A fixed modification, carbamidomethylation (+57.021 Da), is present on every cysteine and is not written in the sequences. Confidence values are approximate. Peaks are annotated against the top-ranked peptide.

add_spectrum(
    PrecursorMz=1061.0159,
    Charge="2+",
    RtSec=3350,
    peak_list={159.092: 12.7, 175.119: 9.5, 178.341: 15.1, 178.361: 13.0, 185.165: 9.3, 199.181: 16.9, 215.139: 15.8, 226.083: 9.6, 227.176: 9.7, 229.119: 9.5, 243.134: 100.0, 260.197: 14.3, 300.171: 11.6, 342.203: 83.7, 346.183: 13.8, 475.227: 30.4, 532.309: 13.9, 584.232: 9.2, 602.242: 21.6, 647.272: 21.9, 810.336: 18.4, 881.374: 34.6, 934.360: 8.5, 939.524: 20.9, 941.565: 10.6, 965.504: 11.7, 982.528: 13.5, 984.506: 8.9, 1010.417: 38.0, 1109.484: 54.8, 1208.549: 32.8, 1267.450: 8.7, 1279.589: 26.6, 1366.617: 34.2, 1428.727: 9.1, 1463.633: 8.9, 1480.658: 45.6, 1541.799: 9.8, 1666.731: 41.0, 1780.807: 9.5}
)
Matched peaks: 159.092 [immonium W], 175.119 [y1], 215.139 [a2], 229.119 [EV internal], 243.134 [b2], 300.171 [IW internal], 342.203 [b3], 346.183 [y3], 475.227 [y4], 647.272 [y6], 810.336 [y7], 881.374 [y8], 1010.417 [y9], 1109.484 [y10], 1208.549 [y11], 1279.589 [y12], 1366.617 [y13], 1463.633 [y14-NH3], 1480.658 [y14], 1666.731 [y15]
Sequence: IEVIWNSAVVEAYGDENGR (99%)
Modified residues: none | Elemental formula: C93H141N25O32 | Calculated mass: 2120.0174 Da | Explained intensity: 73% | Backbone bonds with an ion: 15 of 18 | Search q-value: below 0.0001 | Precursor neutral mass: 2120.017 Da | Order not fixed by the main ion series: I1-E2, G14-D15, N17-G18

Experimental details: The biological material was derived from Arabidopsis thaliana. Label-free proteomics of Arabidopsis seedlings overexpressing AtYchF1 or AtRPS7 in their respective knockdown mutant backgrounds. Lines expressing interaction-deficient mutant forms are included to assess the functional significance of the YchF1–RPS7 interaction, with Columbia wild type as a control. Sample conditions: material: whole seedlings; time: 11 days old. Enzymatic digestion was performed using trypsin. Spectra from Orbitrap Fusion Lumos, fragmentation method HCD.